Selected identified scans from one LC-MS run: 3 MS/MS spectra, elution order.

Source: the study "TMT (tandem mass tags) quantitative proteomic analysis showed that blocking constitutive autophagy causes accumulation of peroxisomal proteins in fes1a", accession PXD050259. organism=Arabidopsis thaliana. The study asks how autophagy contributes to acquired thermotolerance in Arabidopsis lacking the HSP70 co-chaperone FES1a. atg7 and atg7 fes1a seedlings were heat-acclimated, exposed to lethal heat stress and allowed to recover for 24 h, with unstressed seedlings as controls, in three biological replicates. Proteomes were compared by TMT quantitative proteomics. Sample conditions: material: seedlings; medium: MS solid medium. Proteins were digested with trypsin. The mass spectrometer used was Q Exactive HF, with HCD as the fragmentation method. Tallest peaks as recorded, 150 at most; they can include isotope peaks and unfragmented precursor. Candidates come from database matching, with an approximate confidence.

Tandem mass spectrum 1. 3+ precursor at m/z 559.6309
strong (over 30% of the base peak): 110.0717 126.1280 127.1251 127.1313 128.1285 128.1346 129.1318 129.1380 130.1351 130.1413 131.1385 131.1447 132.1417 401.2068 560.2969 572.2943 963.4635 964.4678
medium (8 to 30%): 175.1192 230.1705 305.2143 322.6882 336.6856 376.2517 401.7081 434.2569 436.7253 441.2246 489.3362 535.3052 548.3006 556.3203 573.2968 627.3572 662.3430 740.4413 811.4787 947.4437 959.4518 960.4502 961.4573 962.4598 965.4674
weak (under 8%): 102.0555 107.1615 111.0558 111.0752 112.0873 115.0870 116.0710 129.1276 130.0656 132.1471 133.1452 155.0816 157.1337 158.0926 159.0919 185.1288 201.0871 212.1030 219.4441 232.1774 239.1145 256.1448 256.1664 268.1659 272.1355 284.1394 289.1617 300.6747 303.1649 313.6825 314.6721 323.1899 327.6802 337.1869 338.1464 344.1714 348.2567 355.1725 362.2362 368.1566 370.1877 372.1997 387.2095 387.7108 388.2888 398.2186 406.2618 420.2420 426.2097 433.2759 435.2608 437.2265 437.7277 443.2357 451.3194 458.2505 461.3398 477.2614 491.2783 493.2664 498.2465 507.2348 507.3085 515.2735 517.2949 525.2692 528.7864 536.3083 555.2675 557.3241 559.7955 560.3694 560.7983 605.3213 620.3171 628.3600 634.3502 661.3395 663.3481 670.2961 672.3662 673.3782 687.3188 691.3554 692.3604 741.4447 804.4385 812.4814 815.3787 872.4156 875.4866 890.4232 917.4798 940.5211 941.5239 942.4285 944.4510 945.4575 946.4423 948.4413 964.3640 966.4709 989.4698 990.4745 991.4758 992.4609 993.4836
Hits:
1. [+304.2071]-ETHEAIAIAM[+15.9949]NR as its M+1 isotope - high
Fragment matches:
* 128.1285 = reporter
* 130.1413 = reporter
* 131.1447 = reporter
* 132.1417 = reporter
* 129.1380 = reporter
* 130.1351 = reporter
* 129.1318 = reporter
* 126.1280 = reporter
* 128.1346 = reporter
* 131.1385 = reporter
* 127.1313 = reporter
* 127.1251 = reporter
* 110.0717 = Imm-H
* 401.2068 = b4(2+)
* 535.3052 = b2
* 175.1192 = y1
* 336.6856 = b3(2+)
* 627.3572 = y6-64
* 436.7253 = b5(2+)
* 434.2569 = b1
* 811.4787 = y8-64
* 740.4413 = y7-64
* 401.7081 = b4(2+) 13C
* 556.3203 = y5-64
* 305.2143 = tag ion
* 628.3600 = y6-64 13C
* 443.2357 = y4-64
* 158.0926 = y1-17
* 437.2265 = b5(2+) 13C
* 337.1869 = b3(2+) 13C
* 536.3083 = b2 13C
* 940.5211 = y9-64
* 812.4814 = y8-64 13C
* 517.2949 = b2-18
* 691.3554 = y6
* 102.0555 = Imm-E
* 112.0873 = Imm-R-17
* 741.4447 = y7-64 13C
* 672.3662 = b3
* 272.1355 = y2-17
* 620.3171 = y5
* 327.6802 = b3-18(2+)
* 507.2348 = y4
* 111.0752 = Imm-H 13C
* 507.3085 = a2
* 557.3241 = y5-64 13C
* 256.1664 = int(AIA)
* 692.3604 = y6 13C
* 941.5239 = y9-64 13C
* 493.2664 = b6(2+)
* 132.1471 = reporter
* 435.2608 = b1 13C
* 372.1997 = y3-64
* 133.1452 = reporter
* 406.2618 = a1
* 804.4385 = y7
* 338.1464 = int(HEA)
* 368.1566 = int(THE)
* 289.1617 = y2
* 528.7864 = b7(2+)
* 437.7277 = b5(2+) 13C2
* 129.1276 = reporter

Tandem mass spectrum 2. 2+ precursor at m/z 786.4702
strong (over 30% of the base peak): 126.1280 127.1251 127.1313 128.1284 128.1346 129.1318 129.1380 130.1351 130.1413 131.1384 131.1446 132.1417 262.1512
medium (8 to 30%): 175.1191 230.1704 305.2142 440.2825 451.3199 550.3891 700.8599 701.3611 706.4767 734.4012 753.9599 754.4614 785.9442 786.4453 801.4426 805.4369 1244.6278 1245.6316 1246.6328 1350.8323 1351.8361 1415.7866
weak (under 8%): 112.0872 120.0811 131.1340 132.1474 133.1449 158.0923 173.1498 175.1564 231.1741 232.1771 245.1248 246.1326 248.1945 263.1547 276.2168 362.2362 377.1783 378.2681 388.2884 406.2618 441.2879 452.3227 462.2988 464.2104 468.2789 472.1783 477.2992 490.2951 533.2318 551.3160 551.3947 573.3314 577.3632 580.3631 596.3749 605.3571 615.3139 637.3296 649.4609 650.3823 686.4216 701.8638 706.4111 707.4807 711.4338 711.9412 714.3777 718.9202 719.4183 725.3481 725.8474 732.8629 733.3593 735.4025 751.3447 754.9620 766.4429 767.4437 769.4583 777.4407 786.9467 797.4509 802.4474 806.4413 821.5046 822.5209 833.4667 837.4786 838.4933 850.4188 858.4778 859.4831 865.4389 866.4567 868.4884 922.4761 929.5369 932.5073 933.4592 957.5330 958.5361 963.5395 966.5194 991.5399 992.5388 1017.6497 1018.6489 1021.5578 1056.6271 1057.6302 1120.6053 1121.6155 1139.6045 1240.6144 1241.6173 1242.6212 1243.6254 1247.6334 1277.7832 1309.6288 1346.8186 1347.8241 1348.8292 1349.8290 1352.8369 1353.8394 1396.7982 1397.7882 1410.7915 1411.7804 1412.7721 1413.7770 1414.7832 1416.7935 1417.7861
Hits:
1. [+304.2071]-GQM[+15.9949]LDGVVK[+304.2071] as its M+1 isotope - fairly high
Fragment matches:
* 129.1380 = reporter
* 128.1284 = reporter
* 126.1280 = reporter
* 132.1417 = reporter
* 130.1351 = reporter
* 131.1446 = reporter
* 130.1413 = reporter
* 129.1318 = reporter
* 131.1384 = reporter
* 127.1251 = reporter
* 127.1313 = reporter
* 128.1346 = reporter
* 451.3199 = y1
* 753.9599 = prec-64(2+)
* 754.4614 = prec-64(2+) 13C
* 706.4767 = y4
* 305.2142 = tag ion
* 801.4426 = b5-64
* 550.3891 = y2
* 362.2362 = b1
* 490.2951 = b2
* 957.5330 = b7-64
* 802.4474 = b5-64 13C
* 754.9620 = prec-64(2+) 13C2
* 707.4807 = y4 13C
* 452.3227 = y1 13C
* 462.2988 = a2
* 865.4389 = b5
* 821.5046 = y5
* 1120.6053 = b8
* 573.3314 = b3-64
* 958.5361 = b7-64 13C
* 133.1449 = reporter
* 132.1474 = reporter
* 777.4407 = prec-17(2+)
* 637.3296 = b3
* 551.3947 = y2 13C
* 1121.6155 = b8 13C
* 131.1340 = reporter
* 649.4609 = y3
* 922.4761 = b6

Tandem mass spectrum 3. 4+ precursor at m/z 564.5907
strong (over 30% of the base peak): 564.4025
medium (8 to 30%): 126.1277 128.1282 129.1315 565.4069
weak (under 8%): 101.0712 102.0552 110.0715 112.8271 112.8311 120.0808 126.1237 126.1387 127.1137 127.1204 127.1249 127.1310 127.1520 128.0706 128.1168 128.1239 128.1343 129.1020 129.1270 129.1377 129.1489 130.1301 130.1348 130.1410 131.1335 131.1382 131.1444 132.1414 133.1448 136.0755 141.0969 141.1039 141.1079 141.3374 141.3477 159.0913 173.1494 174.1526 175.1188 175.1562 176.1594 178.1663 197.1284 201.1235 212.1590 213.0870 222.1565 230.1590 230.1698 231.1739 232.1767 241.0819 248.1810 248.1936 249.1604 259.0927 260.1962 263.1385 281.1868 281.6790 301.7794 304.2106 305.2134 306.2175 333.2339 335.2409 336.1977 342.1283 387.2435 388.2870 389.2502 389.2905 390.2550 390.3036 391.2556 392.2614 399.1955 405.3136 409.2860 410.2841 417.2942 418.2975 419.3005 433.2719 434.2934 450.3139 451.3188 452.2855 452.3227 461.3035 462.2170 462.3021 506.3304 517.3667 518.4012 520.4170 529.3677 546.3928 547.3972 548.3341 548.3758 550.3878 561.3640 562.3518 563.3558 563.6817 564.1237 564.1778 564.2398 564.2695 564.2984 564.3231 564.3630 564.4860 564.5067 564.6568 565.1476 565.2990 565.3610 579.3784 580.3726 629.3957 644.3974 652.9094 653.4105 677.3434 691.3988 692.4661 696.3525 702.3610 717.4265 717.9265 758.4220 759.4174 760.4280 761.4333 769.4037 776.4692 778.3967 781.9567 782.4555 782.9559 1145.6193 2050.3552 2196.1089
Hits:
1. [+304.2071]-LPEDIK[+304.2071]EEIQK[+304.2071] as its M+1 isotope - high
Fragment matches:
* 128.1282 = reporter
* 126.1277 = reporter
* 129.1315 = reporter
* 129.1377 = reporter
* 127.1249 = reporter
* 131.1444 = reporter
* 128.1343 = reporter
* 130.1410 = reporter
* 130.1348 = reporter
* 127.1310 = reporter
* 451.3188 = y1
* 132.1414 = reporter
* 131.1382 = reporter
* 305.2134 = tag ion
* 418.2975 = b1
* 759.4174 = b4
* 452.3227 = y1 13C
* 562.3518 = y2-17
* 579.3784 = y2
* 102.0552 = Imm-E
* 128.1239 = reporter
* 342.1283 = int(PED)
* 390.3036 = a1
* 126.1237 = reporter
* 652.9094 = b6(2+)
* 127.1204 = reporter
* 129.1270 = reporter
* 306.2175 = tag ion 13C
* 419.3005 = b1 13C
* 130.1301 = reporter
* 644.3974 = b3
* 781.9567 = b8(2+)
* 653.4105 = b6(2+) 13C
* 692.4661 = y3
* 133.1448 = reporter
* 691.3988 = int(K[+304.2071]EE)
* 782.4555 = b8(2+) 13C
* 131.1335 = reporter
* 281.6790 = y2-17(2+)
* 563.3558 = y2-17 13C
* 561.3640 = y2-18
* 717.4265 = b7(2+)
* 782.9559 = b8(2+) 13C2
* 717.9265 = b7(2+) 13C
* 434.2934 = y1-17
* 101.0712 = Imm-Q